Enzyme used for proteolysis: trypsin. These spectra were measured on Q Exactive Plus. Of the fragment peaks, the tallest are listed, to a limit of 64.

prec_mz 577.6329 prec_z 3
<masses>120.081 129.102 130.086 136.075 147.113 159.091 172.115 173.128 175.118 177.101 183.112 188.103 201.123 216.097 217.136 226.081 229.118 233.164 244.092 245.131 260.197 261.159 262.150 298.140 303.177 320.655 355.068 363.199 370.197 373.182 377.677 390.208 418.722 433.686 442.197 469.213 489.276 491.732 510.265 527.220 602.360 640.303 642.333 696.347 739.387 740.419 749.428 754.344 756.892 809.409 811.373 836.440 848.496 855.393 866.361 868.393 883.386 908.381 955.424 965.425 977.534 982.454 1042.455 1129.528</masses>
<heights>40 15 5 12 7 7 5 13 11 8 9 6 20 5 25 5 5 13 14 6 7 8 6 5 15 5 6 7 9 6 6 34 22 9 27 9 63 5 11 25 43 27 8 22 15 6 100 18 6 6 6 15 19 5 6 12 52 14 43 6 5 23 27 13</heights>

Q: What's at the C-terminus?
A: Arginine, R.

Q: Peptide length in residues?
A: 16 residues in total.

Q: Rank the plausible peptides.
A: HSTSNLNEVFIVSGAR (0.99)

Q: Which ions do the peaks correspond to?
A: 120.08 immonium F; 175.12 y1; 201.12 internal-EV-CO; 216.10 internal-SGA; 226.08 internal-NE-H2O; 229.12 internal-EV; 233.16 internal-FI-CO; 244.09 internal-NE; 261.16 internal-FI; 303.18 y3; 320.66 b6++; 373.18 y4-NH3; 377.68 b7++; 390.21 y4; 433.69 b8-NH3++; 442.20 b8++; 489.28 y5; 491.73 b9++; 527.22 b5; 602.36 y6; 640.30 b6; 749.43 y7; 754.34 b7; 848.50 y8; 855.39 a8; 866.36 b8-NH3; 883.39 b8; 965.43 b9-NH3; 977.53 y9; 982.45 b9; 1129.53 b10

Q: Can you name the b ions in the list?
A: b5, b6, b7, b8, b9 and b10.

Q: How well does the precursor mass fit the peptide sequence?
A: The calculated m/z comes out at 577.6322, for an error of +1.2 ppm.

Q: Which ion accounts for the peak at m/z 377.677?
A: The identity of the m/z 377.677 peak is b7++: the first 7 residues (HSTSNLN), charge 2+.

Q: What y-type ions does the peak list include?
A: y1, y3, y4, y5, y6, y7, y8 and y9.